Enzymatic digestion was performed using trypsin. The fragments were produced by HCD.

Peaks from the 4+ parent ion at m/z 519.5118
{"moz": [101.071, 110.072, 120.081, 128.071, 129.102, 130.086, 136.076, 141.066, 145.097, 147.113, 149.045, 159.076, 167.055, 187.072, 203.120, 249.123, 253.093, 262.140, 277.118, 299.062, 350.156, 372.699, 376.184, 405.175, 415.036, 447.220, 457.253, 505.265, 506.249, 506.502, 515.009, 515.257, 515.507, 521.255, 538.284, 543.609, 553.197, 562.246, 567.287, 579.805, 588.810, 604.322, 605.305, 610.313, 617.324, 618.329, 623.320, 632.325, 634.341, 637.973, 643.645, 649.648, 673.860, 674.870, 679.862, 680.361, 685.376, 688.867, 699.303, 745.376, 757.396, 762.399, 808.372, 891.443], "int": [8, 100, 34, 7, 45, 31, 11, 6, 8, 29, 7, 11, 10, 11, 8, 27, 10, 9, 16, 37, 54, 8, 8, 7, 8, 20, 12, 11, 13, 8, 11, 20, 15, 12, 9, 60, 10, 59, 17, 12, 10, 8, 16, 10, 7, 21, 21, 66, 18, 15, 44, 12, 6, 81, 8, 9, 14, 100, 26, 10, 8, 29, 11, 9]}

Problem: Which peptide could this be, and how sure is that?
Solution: RYLSAQREATSLHDANDK
Probability correct: 99%

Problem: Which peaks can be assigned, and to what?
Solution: immonium Q = 101.071 | immonium H = 110.072 | y1-18 = 129.102 | y1-17 = 130.086 | immonium Y = 136.076 | int SA-18 = 141.066 | y1 = 147.113 | int SA = 159.076 | int DA = 187.072 | int HD = 253.093 | y2 = 262.140 | y6^2 = 350.156 | y3 = 376.184 | y4 = 447.220 | b13^3 = 505.265 | parent-18^4 = 515.009 | parent-17^4 = 515.257 | parent-17^4 isotope = 515.507 | b9^2 = 538.284 | b14^3 = 543.609 | y5 = 562.246 | b15^3 = 567.287 | b10-18^2 = 579.805 | b10^2 = 588.810 | b16^3 = 605.305 | b11-18^2 = 623.320 | b11^2 = 632.325 | b17^3 = 643.645 | b12-18^2 = 679.862 | b12-17^2 = 680.361 | b12^2 = 688.867 | y6 = 699.303 | b13^2 = 757.396

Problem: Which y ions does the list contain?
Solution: y1, y2, y3, y4, y5 and y6.